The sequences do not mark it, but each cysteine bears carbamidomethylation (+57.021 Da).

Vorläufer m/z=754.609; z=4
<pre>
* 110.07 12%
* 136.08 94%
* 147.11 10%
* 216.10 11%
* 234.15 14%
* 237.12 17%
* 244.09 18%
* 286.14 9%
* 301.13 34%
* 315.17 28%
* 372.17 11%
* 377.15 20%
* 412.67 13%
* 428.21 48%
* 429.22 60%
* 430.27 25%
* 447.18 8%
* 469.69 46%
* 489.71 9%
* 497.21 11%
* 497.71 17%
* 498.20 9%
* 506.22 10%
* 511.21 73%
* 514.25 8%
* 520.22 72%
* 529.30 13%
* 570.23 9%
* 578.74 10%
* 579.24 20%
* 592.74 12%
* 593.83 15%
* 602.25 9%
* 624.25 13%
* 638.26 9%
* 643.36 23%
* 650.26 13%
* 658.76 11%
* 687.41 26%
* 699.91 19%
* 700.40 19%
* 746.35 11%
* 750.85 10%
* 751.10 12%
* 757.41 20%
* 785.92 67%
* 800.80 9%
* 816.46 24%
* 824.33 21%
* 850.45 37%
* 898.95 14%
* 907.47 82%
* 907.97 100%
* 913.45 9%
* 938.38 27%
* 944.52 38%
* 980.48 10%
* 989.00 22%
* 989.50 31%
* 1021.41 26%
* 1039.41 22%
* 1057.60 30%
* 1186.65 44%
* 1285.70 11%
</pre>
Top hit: YHAHDEANTYNEGDLVEIQETRPVSK
Certainty: 99%
Close rivals: none in contention
Mods: none | Molecular formula: C129H195N37O47 | Explained intensity: 80% | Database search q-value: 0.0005 | From protein: Small ribosomal subunit protein uS17 (rpsQ, Q2SU36) | Measured neutral mass: 3014.407 Da | Stretches of unproven order: Y1-H2, H4-D5, T21-R22, P23-V24
Labelled peaks: 110.07 immonium H, 136.08 immonium Y, 147.11 y1, 216.10 internal NT, 234.15 y2, 244.09 internal NE, 286.14 internal GDL, 301.13 b2, 372.17 b3, 377.15 b6++, 412.67 b7++, 430.27 y4, 469.69 b8++, 511.21 b9-H2O++, 520.22 b9++, 529.30 y9++, 592.74 b10-H2O++, 593.83 y10++, 624.25 b5, 643.36 y11++, 650.26 b11-NH3++, 658.76 b11++, 687.41 y6, 699.91 y12++, 700.40 y12++ isotope, 757.41 y13++, 785.92 y14++, 800.80 b14-NH3++, 816.46 y7, 824.33 b7, 850.45 y15++, 898.95 y16-NH3++, 907.47 y16++, 907.97 y16++ isotope, 938.38 b8, 944.52 y8, 980.48 y17-NH3++, 989.00 y17++, 989.50 y17++ isotope, 1021.41 b9-H2O, 1039.41 b9, 1057.60 y9, 1186.65 y10, 1285.70 y11

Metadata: Species listed for the study: Homo sapiens and Burkholderia thailandensis. Conditions of this sample: extract: total lysate (input); fraction: gel band 9. Proteolysis: trypsin. The instrument was Q Exactive.